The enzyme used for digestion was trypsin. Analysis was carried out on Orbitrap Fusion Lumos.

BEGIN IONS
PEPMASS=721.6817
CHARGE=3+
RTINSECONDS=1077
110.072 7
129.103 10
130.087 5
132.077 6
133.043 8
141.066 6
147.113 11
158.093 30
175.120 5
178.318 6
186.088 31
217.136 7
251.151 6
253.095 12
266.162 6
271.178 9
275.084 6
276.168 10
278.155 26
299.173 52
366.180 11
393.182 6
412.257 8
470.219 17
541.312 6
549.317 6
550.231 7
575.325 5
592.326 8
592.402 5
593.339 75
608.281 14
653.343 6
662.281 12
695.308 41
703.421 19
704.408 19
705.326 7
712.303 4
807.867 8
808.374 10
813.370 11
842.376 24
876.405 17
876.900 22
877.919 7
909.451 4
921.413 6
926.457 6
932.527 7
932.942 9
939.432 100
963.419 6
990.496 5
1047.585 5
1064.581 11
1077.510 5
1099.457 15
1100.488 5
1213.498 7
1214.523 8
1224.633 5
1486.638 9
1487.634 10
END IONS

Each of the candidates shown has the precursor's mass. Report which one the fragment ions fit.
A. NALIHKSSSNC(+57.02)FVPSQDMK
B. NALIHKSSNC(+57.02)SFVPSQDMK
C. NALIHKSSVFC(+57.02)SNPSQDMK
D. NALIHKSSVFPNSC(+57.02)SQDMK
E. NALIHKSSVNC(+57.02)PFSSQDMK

E.

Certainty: very strong
Fragment assignments: 110.07 -> immonium H, 129.10 -> y1-H2O, 130.09 -> y1-NH3, 133.04 -> immonium C(cam), 147.11 -> y1, 158.09 -> a2, 186.09 -> b2, 251.15 -> int(IH), 266.16 -> int(HK), 271.18 -> a3, 275.08 -> int(NC(+57.02)), 278.16 -> y2, 299.17 -> b3, 393.18 -> y3, 412.26 -> b4, 470.22 -> y8^2+, 549.32 -> b5, 550.23 -> y9^2+, 608.28 -> y5, 662.28 -> int(PFSSQD), 695.31 -> y6, 807.87 -> y14^2+, 808.37 -> y14^2+ isotope, 842.38 -> y7, 876.41 -> y15^2+, 876.90 -> y15^2+ isotope, 921.41 -> y8-H2O, 932.53 -> b9-H2O, 932.94 -> y16^2+, 939.43 -> y8, 1064.58 -> b10, 1099.46 -> y9, 1213.50 -> y10, 1224.63 -> b11, 1486.64 -> y13, 1487.63 -> y13 isotope